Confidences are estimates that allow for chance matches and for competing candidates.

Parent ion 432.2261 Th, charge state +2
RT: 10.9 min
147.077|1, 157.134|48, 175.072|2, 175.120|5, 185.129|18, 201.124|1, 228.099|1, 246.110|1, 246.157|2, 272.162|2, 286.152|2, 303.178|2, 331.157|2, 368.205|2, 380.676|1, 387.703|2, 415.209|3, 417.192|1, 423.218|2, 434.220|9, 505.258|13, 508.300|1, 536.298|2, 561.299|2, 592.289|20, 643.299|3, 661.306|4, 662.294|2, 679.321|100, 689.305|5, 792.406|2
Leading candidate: ALSSAMQR
Chance of being right: 0.99
Other possibilities: nothing close
Chemical formula: C34H62N12O12S
Mass error: +5.3 ppm
Bond coverage: 7 of 7
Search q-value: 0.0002
What each peak is:
147.077	int. SS-CO
157.134	a2+
175.072	int. SS
175.120	y1+
185.129	b2+
201.124	int. LS
228.099	int. SSA-H2O
246.110	int. SSA
272.162	b3+
286.152	y2-NH3+
303.178	y2+
331.157	y6-H2O++
387.703	y7-H2O++
417.192	y3-NH3+
423.218	p-H2O++
434.220	y3+
505.258	y4+
592.289	y5+
661.306	y6-H2O+
662.294	y6-NH3+
679.321	y6+
792.406	y7+

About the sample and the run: The study's record names Nitratidesulfovibrio vulgaris str. Hildenborough and Methanococcus maripaludis S2. Conditions of this sample: material: whole cells; medium: CCMA medium, anaerobic, 37 °C; time: stationary phase. Proteolysis: trypsin. The instrument in this experiment was Orbitrap Exploris 480; ions were fragmented by HCD.